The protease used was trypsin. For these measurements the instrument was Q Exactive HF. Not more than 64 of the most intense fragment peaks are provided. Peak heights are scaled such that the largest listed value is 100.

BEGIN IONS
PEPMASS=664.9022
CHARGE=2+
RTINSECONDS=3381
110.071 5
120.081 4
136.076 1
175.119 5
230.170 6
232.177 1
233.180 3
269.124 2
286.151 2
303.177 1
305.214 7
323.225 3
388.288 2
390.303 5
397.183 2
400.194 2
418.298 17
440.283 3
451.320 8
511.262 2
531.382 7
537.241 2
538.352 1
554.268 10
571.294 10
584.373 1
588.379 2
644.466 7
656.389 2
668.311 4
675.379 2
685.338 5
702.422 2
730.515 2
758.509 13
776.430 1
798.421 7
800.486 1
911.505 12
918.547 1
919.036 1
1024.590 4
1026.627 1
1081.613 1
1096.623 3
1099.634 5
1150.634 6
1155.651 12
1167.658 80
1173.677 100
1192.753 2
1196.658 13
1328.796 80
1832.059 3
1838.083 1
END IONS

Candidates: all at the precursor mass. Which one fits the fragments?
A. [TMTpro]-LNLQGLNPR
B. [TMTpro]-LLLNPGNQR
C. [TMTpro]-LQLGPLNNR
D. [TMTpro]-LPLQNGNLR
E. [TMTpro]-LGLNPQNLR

Candidate B: [TMTpro]-LLLNPGNQR. Ion matches (b and y): 3 for A, 12 for B, 3 for C, 3 for D and 3 for E.

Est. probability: 0.99
Fragment matches: 175.119: y1; 269.124: int NPG; 286.151: y5^2+; 303.177: y2; 305.214: intact tag; 390.303: a1; 397.183: int PGNQ; 400.194: y3-NH3; 418.298: b1; 531.382: b2; 554.268: y5-NH3; 571.294: y5; 644.466: b3; 656.389: precursor-NH3^2+; 668.311: y6-NH3; 685.338: y6; 730.515: a4; 758.509: b4; 798.421: y7; 911.505: y8; 1026.627: b7; 1328.796: precursor